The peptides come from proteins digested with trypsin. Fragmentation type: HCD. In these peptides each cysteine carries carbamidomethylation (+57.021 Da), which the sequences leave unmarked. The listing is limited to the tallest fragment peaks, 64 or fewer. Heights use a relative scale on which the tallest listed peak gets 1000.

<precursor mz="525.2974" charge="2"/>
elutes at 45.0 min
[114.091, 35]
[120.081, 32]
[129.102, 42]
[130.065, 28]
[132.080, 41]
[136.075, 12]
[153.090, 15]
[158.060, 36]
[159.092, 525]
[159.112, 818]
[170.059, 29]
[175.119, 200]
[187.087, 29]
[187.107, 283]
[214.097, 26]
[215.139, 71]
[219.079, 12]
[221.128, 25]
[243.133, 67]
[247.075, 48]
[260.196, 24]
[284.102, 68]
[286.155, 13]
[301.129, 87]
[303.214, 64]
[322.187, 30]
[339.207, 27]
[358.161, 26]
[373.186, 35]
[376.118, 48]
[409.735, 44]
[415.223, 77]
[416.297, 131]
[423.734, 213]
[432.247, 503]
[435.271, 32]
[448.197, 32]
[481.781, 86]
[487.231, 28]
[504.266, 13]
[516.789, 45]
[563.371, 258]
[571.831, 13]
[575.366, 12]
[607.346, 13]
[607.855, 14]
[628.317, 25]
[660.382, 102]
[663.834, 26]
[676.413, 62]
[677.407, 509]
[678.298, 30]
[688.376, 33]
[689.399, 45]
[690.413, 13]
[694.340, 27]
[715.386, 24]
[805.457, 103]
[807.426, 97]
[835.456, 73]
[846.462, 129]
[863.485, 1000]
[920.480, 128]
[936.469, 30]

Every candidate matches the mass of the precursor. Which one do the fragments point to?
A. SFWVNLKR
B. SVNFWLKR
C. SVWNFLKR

Which one? C, SVWNFLKR. Per candidate, the matched b and y ions number 4 for A, 7 for B and 12 for C.

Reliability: 0.99
Peak annotations: y1 175.12 | y2 303.21 | y3 416.30 | y4 563.37 | y5 677.41 | y5++ 339.21 | y6 863.49 | y6++ 432.25 | y7++ 481.78 | b2 187.11 | b3 373.19 | b4 487.23 | y5-NH3 660.38 | y6-NH3 846.46 | y6-NH3++ 423.73 | a2 159.11 | int(VW) 286.16 | int(WN) 301.13 | int(WNF) 448.20 | imm. F 120.08 | imm. W 159.09